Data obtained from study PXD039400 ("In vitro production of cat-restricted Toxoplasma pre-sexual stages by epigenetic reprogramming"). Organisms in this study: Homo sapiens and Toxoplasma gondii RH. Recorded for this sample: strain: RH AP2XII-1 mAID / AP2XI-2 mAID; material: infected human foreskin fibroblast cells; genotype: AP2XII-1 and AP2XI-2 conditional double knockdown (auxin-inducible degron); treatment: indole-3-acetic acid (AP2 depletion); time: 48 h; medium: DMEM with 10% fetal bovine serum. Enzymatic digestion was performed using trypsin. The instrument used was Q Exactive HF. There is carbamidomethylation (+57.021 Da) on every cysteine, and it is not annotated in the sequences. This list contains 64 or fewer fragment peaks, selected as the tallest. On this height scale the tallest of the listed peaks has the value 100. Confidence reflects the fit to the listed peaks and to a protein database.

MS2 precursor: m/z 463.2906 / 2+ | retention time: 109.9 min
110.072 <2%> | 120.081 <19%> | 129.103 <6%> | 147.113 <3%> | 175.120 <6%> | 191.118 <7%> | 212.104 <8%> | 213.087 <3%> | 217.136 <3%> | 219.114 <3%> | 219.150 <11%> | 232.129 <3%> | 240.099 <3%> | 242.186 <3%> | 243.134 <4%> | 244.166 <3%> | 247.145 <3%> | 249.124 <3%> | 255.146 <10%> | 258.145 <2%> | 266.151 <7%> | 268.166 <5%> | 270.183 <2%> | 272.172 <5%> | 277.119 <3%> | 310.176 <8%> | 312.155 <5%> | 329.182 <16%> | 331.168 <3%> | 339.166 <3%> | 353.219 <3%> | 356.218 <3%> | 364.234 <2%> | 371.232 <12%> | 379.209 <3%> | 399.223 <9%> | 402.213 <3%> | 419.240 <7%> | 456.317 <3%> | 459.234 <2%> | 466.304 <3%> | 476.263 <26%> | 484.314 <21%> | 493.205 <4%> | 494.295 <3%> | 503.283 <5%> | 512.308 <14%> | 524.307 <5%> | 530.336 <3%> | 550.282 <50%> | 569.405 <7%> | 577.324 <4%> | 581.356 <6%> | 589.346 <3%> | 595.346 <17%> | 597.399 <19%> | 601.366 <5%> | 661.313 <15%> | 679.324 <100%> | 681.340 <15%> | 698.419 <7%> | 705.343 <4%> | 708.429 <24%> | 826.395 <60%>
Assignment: LKELLPNV
Assignment confidence: 90%
Modified residues: none; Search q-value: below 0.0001; Order taken from the database: L1-K2, N7-V8
Fragment annotation:
110.072 <2%> "?" | 120.081 <19%> "?" | 129.103 <6%> "?" | 147.113 <3%> "?" | 175.120 <6%> "?" | 191.118 <7%> "?" | 212.104 <8%> "?" | 213.087 <3%> "?" | 217.136 <3%> "?" | 219.114 <3%> "?" | 219.150 <11%> "?" | 232.129 <3%> "y2" | 240.099 <3%> "?" | 242.186 <3%> "b2" | 243.134 <4%> "?" | 244.166 <3%> "?" | 247.145 <3%> "?" | 249.124 <3%> "?" | 255.146 <10%> "?" | 258.145 <2%> "?" | 266.151 <7%> "?" | 268.166 <5%> "?" | 270.183 <2%> "?" | 272.172 <5%> "?" | 277.119 <3%> "?" | 310.176 <8%> "?" | 312.155 <5%> "y3-NH3" | 329.182 <16%> "y3" | 331.168 <3%> "?" | 339.166 <3%> "?" | 353.219 <3%> "b3-H2O" | 356.218 <3%> "?" | 364.234 <2%> "?" | 371.232 <12%> "b3" | 379.209 <3%> "?" | 399.223 <9%> "?" | 402.213 <3%> "?" | 419.240 <7%> "?" | 456.317 <3%> "a4" | 459.234 <2%> "?" | 466.304 <3%> "b4-H2O" | 476.263 <26%> "?" | 484.314 <21%> "b4" | 493.205 <4%> "?" | 494.295 <3%> "?" | 503.283 <5%> "?" | 512.308 <14%> "?" | 524.307 <5%> "?" | 530.336 <3%> "?" | 550.282 <50%> "?" | 569.405 <7%> "a5" | 577.324 <4%> "?" | 581.356 <6%> "?" | 589.346 <3%> "?" | 595.346 <17%> "?" | 597.399 <19%> "b5" | 601.366 <5%> "?" | 661.313 <15%> "?" | 679.324 <100%> "?" | 681.340 <15%> "?" | 698.419 <7%> "?" | 705.343 <4%> "?" | 708.429 <24%> "?" | 826.395 <60%> "?"
Probably mixed in: VFEMFPR [z=2] - y1 (175.120), b2 (247.145), y2 (272.172), y3 (419.240), y4 (550.282), y5 (679.324), y6 (826.395)